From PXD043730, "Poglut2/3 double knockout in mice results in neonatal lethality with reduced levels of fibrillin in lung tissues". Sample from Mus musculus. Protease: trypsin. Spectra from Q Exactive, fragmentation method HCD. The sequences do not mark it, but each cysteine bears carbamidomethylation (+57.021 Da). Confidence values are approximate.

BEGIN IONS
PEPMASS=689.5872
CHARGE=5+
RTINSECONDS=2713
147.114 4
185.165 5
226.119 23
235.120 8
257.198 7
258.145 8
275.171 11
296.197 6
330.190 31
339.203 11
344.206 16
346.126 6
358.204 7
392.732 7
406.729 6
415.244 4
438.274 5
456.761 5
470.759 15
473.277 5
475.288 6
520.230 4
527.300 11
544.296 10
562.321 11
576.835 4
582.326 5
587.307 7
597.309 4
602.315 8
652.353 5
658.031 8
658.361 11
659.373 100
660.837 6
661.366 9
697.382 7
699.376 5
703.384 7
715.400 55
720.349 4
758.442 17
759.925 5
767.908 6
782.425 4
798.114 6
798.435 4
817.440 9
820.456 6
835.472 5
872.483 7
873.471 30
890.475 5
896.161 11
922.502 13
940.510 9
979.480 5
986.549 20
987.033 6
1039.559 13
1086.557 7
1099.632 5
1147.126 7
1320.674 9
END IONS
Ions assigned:
* 147.114 = y1
* 275.171 = y2
* 475.288 = y4
* 562.321 = y5
* 659.373 = y6
* 330.190 = y6^2
* 758.442 = y7
* 873.471 = y8
* 986.549 = y9
* 1099.632 = y10
* 922.502 = y17^2
* 1039.559 = y19^2
* 835.472 = y23^3
* 257.198 = b2
* 473.277 = b4
* 602.315 = b5
* 715.400 = b6
* 358.204 = b6^2
* 406.729 = b7^2
* 940.510 = b8
* 470.759 = b8^2
* 527.300 = b9^2
* 576.835 = b10^2
* 782.425 = b21^3
* 896.161 = b24^3
* 258.145 = y2-NH3
* 697.382 = b6-H2O
* 226.119 = internal-PQ
* 235.120 = internal-PH
* 339.203 = internal-LPQ
* 346.126 = internal-TDE
* 438.274 = internal-PQLV
Top candidate: KKTDELPQLVTLPHPNLHGPEILDVPSTVQK - 99%
Mods: none
Monoisotopic mass: 3442.8824 Da
Explained intensity: 70%
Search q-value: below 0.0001
From protein: Fibronectin (Fn1, P11276)
Location: 2079-2109
Protein's organism: Mus musculus